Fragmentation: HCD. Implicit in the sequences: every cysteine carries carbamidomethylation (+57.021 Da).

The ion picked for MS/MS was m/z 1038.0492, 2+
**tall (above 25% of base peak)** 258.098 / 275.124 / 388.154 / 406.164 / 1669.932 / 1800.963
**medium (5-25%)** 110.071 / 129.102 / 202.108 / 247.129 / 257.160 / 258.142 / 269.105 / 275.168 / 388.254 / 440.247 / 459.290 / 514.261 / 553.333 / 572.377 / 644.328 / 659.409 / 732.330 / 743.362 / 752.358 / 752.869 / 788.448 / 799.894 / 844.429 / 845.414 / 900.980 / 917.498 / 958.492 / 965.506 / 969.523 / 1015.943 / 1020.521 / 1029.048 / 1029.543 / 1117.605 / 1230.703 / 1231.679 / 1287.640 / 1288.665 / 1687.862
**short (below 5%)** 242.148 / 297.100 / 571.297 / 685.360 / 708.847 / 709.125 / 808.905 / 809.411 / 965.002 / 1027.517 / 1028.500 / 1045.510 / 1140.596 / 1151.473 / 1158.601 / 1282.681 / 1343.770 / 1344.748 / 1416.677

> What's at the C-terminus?
Lysine (K)

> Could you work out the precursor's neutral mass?
M = (m/z − 1.00728) × 2 = 2074.084 Da.

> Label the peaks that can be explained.
m/z 275.17: y2
m/z 388.25: y3
m/z 459.29: y4
m/z 572.38: y5
m/z 659.41: y6
m/z 788.45: y7
m/z 917.50: y8
m/z 1117.61: y10
m/z 1230.70: y11
m/z 1343.77: y12
m/z 1669.93: y15
m/z 969.52: y17(2+)
m/z 275.12: b2
m/z 406.16: b3
m/z 732.33: b6
m/z 845.41: b7
m/z 958.49: b8
m/z 1045.51: b9
m/z 1158.60: b10
m/z 1287.64: b11
m/z 644.33: b11(2+)
m/z 1416.68: b12
m/z 708.85: b12(2+)
m/z 752.36: b13(2+)
m/z 808.91: b14(2+)
m/z 1687.86: b15
m/z 844.43: b15(2+)
m/z 1800.96: b16
m/z 900.98: b16(2+)
m/z 965.00: b17(2+)
m/z 129.10: y1-H2O
m/z 257.16: y2-H2O
m/z 258.14: y2-NH3
m/z 388.15: b3-H2O
m/z 1027.52: b9-H2O
m/z 1028.50: b9-NH3
m/z 514.26: b9-H2O(2+)
m/z 1140.60: b10-H2O
m/z 571.30: b10-NH3(2+)
m/z 743.36: b13-H2O(2+)
m/z 799.89: b14-H2O(2+)
m/z 247.13: a2
m/z 1029.05: precursor-H2O(2+)
m/z 1029.54: precursor-NH3(2+)
m/z 242.15: int QL
m/z 269.11: int HM
m/z 440.25: int PTQL
m/z 553.33: int PTQLL
m/z 110.07: immonium H
m/z 809.41: b14(2+) M+1
m/z 965.51: b17(2+) M+1

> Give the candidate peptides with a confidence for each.
HHMPTQLLSIEESLALQK - firm, 99%

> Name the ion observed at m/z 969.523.
m/z 969.523 is due to y17(2+), that is, the last 17 residues (HMPTQLLSIEESLALQK), charge 2+.

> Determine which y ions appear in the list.
y2, y3, y4, y5, y6, y7, y8, y10, y11, y12, y15 and y17.